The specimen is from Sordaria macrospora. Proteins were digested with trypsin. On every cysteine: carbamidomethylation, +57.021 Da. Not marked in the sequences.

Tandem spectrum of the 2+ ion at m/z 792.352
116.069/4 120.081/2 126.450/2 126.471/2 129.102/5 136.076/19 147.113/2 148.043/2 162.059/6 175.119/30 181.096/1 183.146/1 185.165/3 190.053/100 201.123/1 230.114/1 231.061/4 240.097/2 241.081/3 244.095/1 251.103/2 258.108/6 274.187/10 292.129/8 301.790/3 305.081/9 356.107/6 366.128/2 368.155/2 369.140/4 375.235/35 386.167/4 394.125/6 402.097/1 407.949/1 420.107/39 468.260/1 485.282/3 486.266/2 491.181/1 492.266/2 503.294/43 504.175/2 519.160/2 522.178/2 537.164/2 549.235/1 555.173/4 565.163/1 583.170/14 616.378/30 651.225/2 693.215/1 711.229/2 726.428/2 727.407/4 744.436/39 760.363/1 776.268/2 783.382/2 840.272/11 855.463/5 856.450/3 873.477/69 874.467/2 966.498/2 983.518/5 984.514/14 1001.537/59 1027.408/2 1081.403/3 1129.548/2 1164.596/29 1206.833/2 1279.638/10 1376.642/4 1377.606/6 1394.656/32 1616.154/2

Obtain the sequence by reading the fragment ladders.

Precursor m/z 792.352 at 2+ works out to 1582.689 Da neutral mass.

The y ions, taken from the C-terminus, build up from water plus a proton (19.018):
y1 175.119: +156.101 = R
y2 274.187: +99.068 = V
y3 375.235: +101.048 = T
y4 503.294: +128.059 = Q
y5 616.378: +113.084 = L/I
y6 744.436: +128.058 = Q
y7 873.477: +129.041 = E
y8 1001.537: +128.060 = Q
y9 1164.596: +163.059 = Y
y10 1279.638: +115.042 = D
y11 1394.656: +115.018 = D
Going from the last y ion to the whole peptide (MH+): 189.04 = M(+15.99) with the terminal +42.01

b ladder from the N-terminus, baseline proton = 1.007:
b1 190.053: +189.046 = M(+15.99) with the terminal +42.01
b2 305.081: +115.028 = D
b3 420.107: +115.026 = D
b4 583.170: +163.063 = Y
b5 711.229: +128.059 = Q
b6 840.272: +129.043 = E

[+42.0106]-M[+15.9949]DDYQEQIQTVR is the matched peptide, and its calculated mass is 1582.693 Da. The masses do not tell L from I, so that choice is not read from the ladders.

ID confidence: confident
Fragment ions: 190.053 = b(1), 873.477 = y(7), 1001.537 = y(8), 503.294 = y(4), 744.436 = y(6), 420.107 = b(3), 375.235 = y(3), 1394.656 = y(11), 616.378 = y(5), 175.119 = y(1), 1164.596 = y(9), 136.076 = imm Y, 984.514 = y(8)-NH3, 583.170 = b(4), 840.272 = b(6), 274.187 = y(2), 1279.638 = y(10), 305.081 = b(2), 292.129 = int. YQ, 258.108 = int. QE, 394.125 = int. DDY, 162.059 = a(1), 356.107 = b(3)-CH4SO, 983.518 = y(8)-H2O, 855.463 = y(7)-H2O, 727.407 = y(6)-NH3, 1376.642 = y(11)-H2O, 555.173 = a(4), 231.061 = int. DD, 386.167 = int. QEQ, 485.282 = y(4)-H2O, 241.081 = b(2)-CH4SO, 856.450 = y(7)-NH3, 486.266 = y(4)-NH3, 726.428 = y(6)-H2O, 368.155 = int. QEQ-H2O, 711.229 = b(5), 776.268 = b(6)-CH4SO, 492.266 = y(8)-H2O²⁺, 240.097 = int. QE-H2O, 693.215 = b(5)-H2O, 230.114 = int. QT, 402.097 = b(3)-H2O, 565.163 = b(4)-H2O, 201.123 = int. TV